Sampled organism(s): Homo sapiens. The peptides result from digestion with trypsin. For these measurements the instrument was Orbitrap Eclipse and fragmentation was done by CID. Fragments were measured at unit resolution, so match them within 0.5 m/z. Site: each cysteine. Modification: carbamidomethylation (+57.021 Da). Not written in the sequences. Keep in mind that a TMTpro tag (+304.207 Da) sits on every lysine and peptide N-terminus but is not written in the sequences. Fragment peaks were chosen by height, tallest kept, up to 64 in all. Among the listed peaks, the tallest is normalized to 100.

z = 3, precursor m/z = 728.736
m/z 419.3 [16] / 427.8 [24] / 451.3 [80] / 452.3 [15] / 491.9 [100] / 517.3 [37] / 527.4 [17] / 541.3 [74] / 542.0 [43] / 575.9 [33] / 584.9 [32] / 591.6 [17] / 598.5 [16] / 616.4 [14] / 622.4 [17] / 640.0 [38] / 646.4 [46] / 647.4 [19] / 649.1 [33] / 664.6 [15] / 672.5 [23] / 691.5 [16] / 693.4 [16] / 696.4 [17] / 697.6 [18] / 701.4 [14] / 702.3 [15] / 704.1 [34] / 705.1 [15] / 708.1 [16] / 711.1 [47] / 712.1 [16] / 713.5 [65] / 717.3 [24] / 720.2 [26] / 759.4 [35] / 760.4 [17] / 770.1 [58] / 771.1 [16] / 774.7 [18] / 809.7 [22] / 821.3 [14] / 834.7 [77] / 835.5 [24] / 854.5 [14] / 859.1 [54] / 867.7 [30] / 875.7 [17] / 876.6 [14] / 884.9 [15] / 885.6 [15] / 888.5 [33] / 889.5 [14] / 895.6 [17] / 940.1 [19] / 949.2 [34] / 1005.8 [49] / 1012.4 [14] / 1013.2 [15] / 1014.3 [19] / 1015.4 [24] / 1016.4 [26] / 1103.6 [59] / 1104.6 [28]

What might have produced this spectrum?
VHALEQVSQELETQLR
Probability: 0.99

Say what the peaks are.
{"y4": 517.3, "y5": 646.4, "y6": 759.4, "y7": 888.5, "y8": 1016.4, "y9": 1103.6, "b2": 541.3, "b5": 854.5, "b5++": 427.8, "b6++": 491.9, "b8++": 584.9, "b9++": 649.1, "b10++": 713.5, "b11++": 770.1, "b12++": 834.7, "b14++": 949.2, "b15++": 1005.8, "b14-H2O++": 940.1, "y5 M+1": 647.4, "y6 M+1": 760.4, "y7 M+1": 889.5, "y9 M+1": 1104.6}

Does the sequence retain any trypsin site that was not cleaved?
None.

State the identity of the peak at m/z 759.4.
The signal at m/z 759.4 is annotated y6: the last 6 residues (LETQLR), charge 1+.